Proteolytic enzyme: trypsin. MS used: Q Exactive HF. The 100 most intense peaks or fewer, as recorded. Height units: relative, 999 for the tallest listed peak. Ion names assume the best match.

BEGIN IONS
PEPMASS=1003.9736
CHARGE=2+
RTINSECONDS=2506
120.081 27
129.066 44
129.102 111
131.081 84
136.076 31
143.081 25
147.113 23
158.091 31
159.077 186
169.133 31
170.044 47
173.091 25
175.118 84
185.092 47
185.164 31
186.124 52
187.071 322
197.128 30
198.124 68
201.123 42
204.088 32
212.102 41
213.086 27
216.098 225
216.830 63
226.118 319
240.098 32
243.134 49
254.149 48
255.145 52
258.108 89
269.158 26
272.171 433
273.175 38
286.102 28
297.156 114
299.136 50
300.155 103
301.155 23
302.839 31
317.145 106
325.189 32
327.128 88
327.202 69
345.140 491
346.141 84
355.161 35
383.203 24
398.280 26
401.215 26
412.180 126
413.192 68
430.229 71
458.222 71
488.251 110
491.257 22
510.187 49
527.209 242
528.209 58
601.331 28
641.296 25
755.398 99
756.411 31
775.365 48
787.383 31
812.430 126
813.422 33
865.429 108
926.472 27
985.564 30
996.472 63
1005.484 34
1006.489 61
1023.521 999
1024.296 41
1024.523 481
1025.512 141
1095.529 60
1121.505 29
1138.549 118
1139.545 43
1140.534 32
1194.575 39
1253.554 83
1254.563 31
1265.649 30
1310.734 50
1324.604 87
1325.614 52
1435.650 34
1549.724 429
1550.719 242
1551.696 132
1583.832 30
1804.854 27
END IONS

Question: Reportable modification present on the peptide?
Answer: No, nothing to report.

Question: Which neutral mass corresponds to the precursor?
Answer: 2005.933 Da, which is the difference m/z − 1.00728 multiplied by 2.

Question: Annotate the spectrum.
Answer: 175.118: y1, 272.171: y2, 401.215: y3, 488.251: y4, 601.331: y5, 755.398: y7, 812.430: y8, 926.472: y9, 1023.521: y10, 1138.549: y11, 1324.604: y13, 1549.724: y15, 775.365: y15^2, 159.077: b2, 216.098: b3, 345.140: b4, 458.222: b5, 158.091: y1-NH3, 255.145: y2-NH3, 383.203: y3-H2O, 1006.489: y10-NH3, 1435.650: y14-NH3, 327.128: b4-H2O, 131.081: a2, 317.145: a4, 430.229: a5, 129.066: internal AG, 185.092: internal DP-CO, 187.071: internal GE, 198.124: internal PQ-CO, 201.123: internal LS, 212.102: internal PN, 213.086: internal DP, 226.118: internal PQ, 240.098: internal AGE-H2O, 243.134: internal EI, 258.108: internal AGE, 297.156: internal PQA, 300.155: internal GEI, 325.189: internal GPGL, 412.180: internal PQAD, 527.209: internal PQADD, 273.175: y2 M+1, 301.155: internal GEI M+1, 346.141: b4 M+1, 528.209: internal PQADD M+1, 1024.523: y10 M+1, 1139.545: y11 M+1, 1325.614: y13 M+1, 1550.719: y15 M+1

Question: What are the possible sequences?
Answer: SAGEIPQADDPNGPGLSEPR 0.99

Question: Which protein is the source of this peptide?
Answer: Putative alpha,alpha-trehalose-phosphate synthase [UDP-forming] 100 kDa subunit (IFM46972_08507, A0A8H3S5N0, Aspergillus udagawae), residues 78 to 97; number of other genes with the same peptide: 6.

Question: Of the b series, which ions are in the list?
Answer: b2, b3, b4 and b5.